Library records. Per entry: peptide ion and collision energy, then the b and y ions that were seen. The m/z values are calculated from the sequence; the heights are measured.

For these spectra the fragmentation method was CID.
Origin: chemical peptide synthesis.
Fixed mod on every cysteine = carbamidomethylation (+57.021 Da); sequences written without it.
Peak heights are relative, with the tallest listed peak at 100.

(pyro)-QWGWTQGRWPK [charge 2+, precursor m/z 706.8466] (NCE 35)
244.166=34.0 <y2>
298.119=5.0 <b2>
322.187=1.0 <y5^2+>
355.140=6.0 <b3>
386.217=2.0 <y6^2+>
430.245=15.0 <y3>
436.741=19.0 <y7^2+>
492.228=3.0 <b8^2+>
529.780=18.0 <y8^2+>
541.219=27.0 <b4>
558.291=36.0 <y9^2+>
585.267=8.0 <b9^2+>
586.346=18.0 <y4>
633.794=23.0 <b10^2+>
642.267=42.0 <b5>
643.367=100.0 <y5>
651.331=6.0 <y10^2+>
770.326=3.0 <b6>
771.426=44.0 <y6>
827.347=7.0 <b7>
872.474=84.0 <y7>
983.448=49.0 <b8>
1058.553=1.0 <y8>
1115.574=2.0 <y9>
1169.528=91.0 <b9>
1266.580=5.0 <b10>

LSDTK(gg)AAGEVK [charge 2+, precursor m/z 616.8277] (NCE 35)
201.123=5.0 <b2>
246.181=37.0 <y2>
316.150=5.0 <b3>
375.224=5.0 <y3>
408.732=9.0 <y7^2+>
417.198=11.0 <b4>
432.245=58.0 <y4>
459.256=37.0 <y8^2+>
494.241=2.0 <b9^2+>
503.282=58.0 <y5>
516.770=72.0 <y9^2+>
543.775=2.0 <b10^2+>
560.286=81.0 <y10^2+>
574.320=100.0 <y6>
659.336=28.0 <b5>
730.373=22.0 <b6>
801.410=33.0 <b7>
816.457=39.0 <y7>
858.432=7.0 <b8>
917.505=23.0 <y8>
987.474=34.0 <b9>
1032.532=24.0 <y9>
1086.543=26.0 <b10>
1119.564=7.0 <y10>

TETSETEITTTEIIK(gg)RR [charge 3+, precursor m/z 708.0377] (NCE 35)
231.098=5.0 <b2>
332.145=2.0 <b3>
548.220=1.0 <b5>
565.836=2.0 <y8^2+>
616.359=6.0 <y9^2+>
649.268=2.0 <b6>
672.902=7.0 <y10^2+>
686.442=21.0 <y4>
737.423=3.0 <y11^2+>
787.947=11.0 <y12^2+>
799.526=1.0 <y5>
852.468=11.0 <y13^2+>
891.394=1.0 <b8>
895.984=11.0 <y14^2+>
896.447=16.0 <b15^2+>
928.569=2.0 <y6>
946.508=100.0 <y15^2+>
974.497=1.0 <b16^2+>
1011.029=2.0 <y16^2+>

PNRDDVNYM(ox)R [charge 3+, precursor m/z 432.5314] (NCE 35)
175.119=8.9 <y1>
212.103=1.8 <b2>
242.119=10.7 <b4^2+>
243.112=7.1 <y3^2+>
299.633=100.0 <b5^2+>
300.134=35.7 <y4^2+>
322.154=16.1 <y2>
349.167=30.3 <b6^2+>
368.204=3.6 <b3>
406.188=39.3 <b7^2+>
407.182=17.9 <y6^2+>
483.231=7.1 <b4>
485.218=50.0 <y3>
487.720=7.1 <b8^2+>
542.746=12.5 <y8^2+>
561.238=5.4 <b9^2+>
598.258=25.0 <b5>
599.261=91.1 <y4>
697.326=16.1 <b6>
698.329=17.9 <y5>
811.369=3.6 <b7>
813.356=3.6 <y6>

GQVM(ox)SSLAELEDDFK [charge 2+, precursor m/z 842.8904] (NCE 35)
285.156=5.0 <b3>
294.181=11.0 <y2>
409.208=8.0 <y3>
432.191=9.0 <b4>
483.724=2.0 <y8^2+>
519.223=6.0 <b5>
524.235=27.0 <y4>
583.782=1.0 <y10^2+>
606.255=6.0 <b6>
627.298=2.0 <y11^2+>
653.278=39.0 <y5>
700.816=6.0 <y12^2+>
719.339=20.0 <b7>
750.350=68.0 <y13^2+>
766.362=54.0 <y6>
790.376=22.0 <b8>
814.380=41.0 <y14^2+>
895.404=59.0 <y7>
919.419=20.0 <b9>
966.441=100.0 <y8>
1032.503=20.0 <b10>
1079.526=38.0 <y9>
1161.546=16.0 <b11>
1166.558=31.0 <y10>
1253.590=52.0 <y11>
1276.573=7.0 <b12>
1391.599=11.0 <b13>
1400.625=30.0 <y12>
1499.693=11.0 <y13>
1538.668=6.0 <b14>

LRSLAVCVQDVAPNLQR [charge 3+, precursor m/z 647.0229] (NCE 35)
314.182=12.9 <y5^2+>
320.711=3.2 <b6^2+>
349.701=3.2 <y6^2+>
416.262=3.2 <y3>
450.260=6.5 <b8^2+>
514.289=12.9 <b9^2+>
520.778=12.9 <y9^2+>
530.305=6.5 <y4>
541.346=6.5 <b5>
570.312=6.5 <y10^2+>
571.803=54.8 <b10^2+>
621.337=48.4 <b11^2+>
627.357=100.0 <y5>
640.414=58.1 <b6>
650.327=9.7 <y11^2+>
656.856=6.5 <b12^2+>
698.394=100.0 <y6>
699.862=25.8 <y12^2+>
762.404=6.5 <b14^2+>
797.463=16.1 <y7>
800.445=6.5 <b7>
818.946=12.9 <b15^2+>
882.975=9.7 <b16^2+>
899.513=6.5 <b8>
912.490=19.4 <y8>
913.489=9.7 <y16^2+>
1040.548=6.5 <y9>
1299.647=6.5 <y11>
1312.704=3.2 <b12>

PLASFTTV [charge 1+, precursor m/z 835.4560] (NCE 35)
282.181=32.1 <b3>
320.182=5.7 <y3>
369.213=28.3 <b4>
467.250=7.6 <y4>
516.282=79.2 <b5>
554.282=24.5 <y5>
617.329=100.0 <b6>
625.319=17.0 <y6>
718.377=79.2 <b7>
738.403=3.8 <y7>

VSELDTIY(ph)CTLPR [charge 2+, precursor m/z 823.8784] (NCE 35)
272.172=31.0 <y2>
316.150=3.0 <b3>
385.256=12.0 <y3>
429.234=8.0 <b4>
445.186=4.0 <y6^2+>
486.303=5.0 <y4>
544.261=12.0 <b5>
552.251=1.0 <y8^2+>
609.765=1.0 <y9^2+>
645.309=9.0 <b6>
646.334=22.0 <y5>
666.307=8.0 <y10^2+>
730.828=8.0 <y11^2+>
758.393=25.0 <b7>
774.344=8.0 <y12^2+>
889.364=100.0 <y6>
1001.423=10.0 <b8>
1002.448=26.0 <y7>
1103.495=39.0 <y8>
1161.453=4.0 <b9>
1218.522=31.0 <y9>
1262.501=5.0 <b10>
1331.607=7.0 <y10>
1375.585=32.0 <b11>
1472.638=2.0 <b12>

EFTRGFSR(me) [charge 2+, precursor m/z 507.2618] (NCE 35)
189.135=12.0 <y1>
240.632=5.0 <y4^2+>
276.167=8.0 <y2>
277.118=3.0 <b2>
318.682=3.0 <y5^2+>
369.206=6.0 <y6^2+>
369.682=1.0 <b6^2+>
413.198=1.0 <b7^2+>
423.235=7.0 <y3>
442.741=100.0 <y7^2+>
480.257=56.0 <y4>
534.267=7.0 <b4>
591.289=1.0 <b5>
738.357=4.0 <b6>
825.389=14.0 <b7>

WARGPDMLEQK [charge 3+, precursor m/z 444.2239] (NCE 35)
147.113=3.0 <y1>
258.124=22.0 <b2>
259.153=10.0 <y4^2+>
275.171=23.0 <y2>
284.653=2.0 <b5^2+>
324.673=6.0 <y5^2+>
342.167=17.0 <b6^2+>
404.214=22.0 <y3>
407.687=14.0 <b7^2+>
414.225=6.0 <b3>
430.713=1.0 <y7^2+>
459.223=2.0 <y8^2+>
464.229=12.0 <b8^2+>
517.298=39.0 <y4>
528.750=18.0 <b9^2+>
537.274=26.0 <y9^2+>
572.793=100.0 <y10^2+>
592.779=27.0 <b10^2+>
648.339=22.0 <y5>
683.326=6.0 <b6>
763.365=2.0 <y6>
814.366=6.0 <b7>
927.451=2.0 <b8>

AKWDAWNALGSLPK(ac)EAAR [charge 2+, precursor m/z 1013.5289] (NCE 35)
317.193=3.0 <y3>
386.219=2.0 <b3>
446.236=3.0 <y4>
485.769=1.0 <y9^2+>
501.246=9.0 <b4>
528.767=2.0 <b9^2+>
572.283=7.0 <b5>
616.341=2.0 <y5>
713.394=100.0 <y6>
727.891=3.0 <y13^2+>
758.362=11.0 <b6>
826.478=24.0 <y7>
855.436=5.0 <b15^2+>
872.405=9.0 <b7>
913.510=23.0 <y8>
926.473=7.0 <b17^2+>
943.442=15.0 <b8>
970.532=91.0 <y9>
978.010=3.0 <y17^2+>
1056.526=28.0 <b9>
1083.616=45.0 <y10>
1113.548=10.0 <b10>
1154.653=29.0 <y11>
1200.580=10.0 <b11>
1268.696=35.0 <y12>
1313.664=37.0 <b12>
1410.716=1.0 <b13>
1454.775=17.0 <y13>
1525.812=14.0 <y14>
1580.822=2.0 <b14>
1640.839=7.0 <y15>
1709.865=3.0 <b15>
1780.902=1.0 <b16>
1826.918=2.0 <y16>
1851.939=3.0 <b17>

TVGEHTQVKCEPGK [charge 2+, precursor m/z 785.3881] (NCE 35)
258.145=1.0 <b3>
301.187=60.0 <y3>
387.187=3.0 <b4>
430.230=5.0 <y4>
523.769=1.0 <y9^2+>
524.246=19.0 <b5>
570.777=2.0 <b10^2+>
590.260=31.0 <y5>
592.298=36.0 <y10^2+>
625.294=14.0 <b6>
635.298=7.0 <b11^2+>
656.819=6.0 <y11^2+>
683.825=7.0 <b12^2+>
685.330=62.0 <y12^2+>
712.335=16.0 <b13^2+>
718.355=53.0 <y6>
734.864=21.0 <y13^2+>
753.353=32.0 <b7>
817.424=26.0 <y7>
852.421=46.0 <b8>
945.482=23.0 <y8>
980.516=21.0 <b9>
1046.530=47.0 <y9>
1140.547=4.0 <b10>
1183.589=20.0 <y10>
1269.589=100.0 <b11>
1369.653=9.0 <y12>
1423.663=1.0 <b13>

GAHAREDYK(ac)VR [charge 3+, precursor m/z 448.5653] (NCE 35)
175.119=2.2 <y1>
266.125=8.7 <b3>
274.187=4.3 <y2>
311.656=2.2 <b6^2+>
361.695=2.2 <y5^2+>
369.170=23.9 <b7^2+>
426.217=8.7 <y6^2+>
444.293=4.3 <y3>
504.267=8.7 <y7^2+>
535.754=4.3 <b9^2+>
539.786=100.0 <y8^2+>
585.289=4.3 <b10^2+>
607.356=21.7 <y4>
608.315=37.0 <y9^2+>
622.306=2.2 <b6>